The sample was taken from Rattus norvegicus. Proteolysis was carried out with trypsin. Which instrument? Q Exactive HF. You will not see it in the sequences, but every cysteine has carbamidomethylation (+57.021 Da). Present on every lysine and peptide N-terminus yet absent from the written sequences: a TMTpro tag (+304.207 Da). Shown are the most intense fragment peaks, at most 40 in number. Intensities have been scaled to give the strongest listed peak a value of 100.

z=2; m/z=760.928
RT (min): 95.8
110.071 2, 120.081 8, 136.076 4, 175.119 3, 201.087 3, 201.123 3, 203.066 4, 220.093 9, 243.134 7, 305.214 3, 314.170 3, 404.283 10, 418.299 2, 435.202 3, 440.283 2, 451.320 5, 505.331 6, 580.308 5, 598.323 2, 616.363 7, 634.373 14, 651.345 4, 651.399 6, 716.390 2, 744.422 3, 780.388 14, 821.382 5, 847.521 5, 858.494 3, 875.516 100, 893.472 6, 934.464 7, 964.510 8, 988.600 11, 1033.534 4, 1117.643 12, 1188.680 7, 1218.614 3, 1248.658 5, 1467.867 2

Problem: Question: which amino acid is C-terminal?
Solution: N, asparagine.

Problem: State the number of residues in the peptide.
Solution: Length: 11 residues.

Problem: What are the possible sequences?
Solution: VTEQLIEAISN, 0.99

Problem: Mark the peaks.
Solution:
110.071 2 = unassigned, 120.081 8 = unassigned, 136.076 4 = unassigned, 175.119 3 = unassigned, 201.087 3 = internal EA, 201.123 3 = internal IS, 203.066 4 = y2-NH3, 220.093 9 = y2, 243.134 7 = internal IE, 305.214 3 = tag ion, 314.170 3 = internal IEA, 404.283 10 = b1, 418.299 2 = unassigned, 435.202 3 = unassigned, 440.283 2 = unassigned, 451.320 5 = unassigned, 505.331 6 = b2, 580.308 5 = unassigned, 598.323 2 = unassigned, 616.363 7 = b3-H2O, 634.373 14 = b3, 651.345 4 = unassigned, 651.399 6 = unassigned, 716.390 2 = unassigned, 744.422 3 = b4-H2O, 780.388 14 = unassigned, 821.382 5 = unassigned, 847.521 5 = a5, 858.494 3 = b5-NH3, 875.516 100 = b5, 893.472 6 = unassigned, 934.464 7 = unassigned, 964.510 8 = unassigned, 988.600 11 = b6, 1033.534 4 = unassigned, 1117.643 12 = b7, 1188.680 7 = b8, 1218.614 3 = unassigned, 1248.658 5 = unassigned, 1467.867 2 = unassigned

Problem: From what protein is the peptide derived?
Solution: Calcium/calmodulin-dependent protein kinase type II subunit alpha (Camk2a, P11275), residues 353 to 363.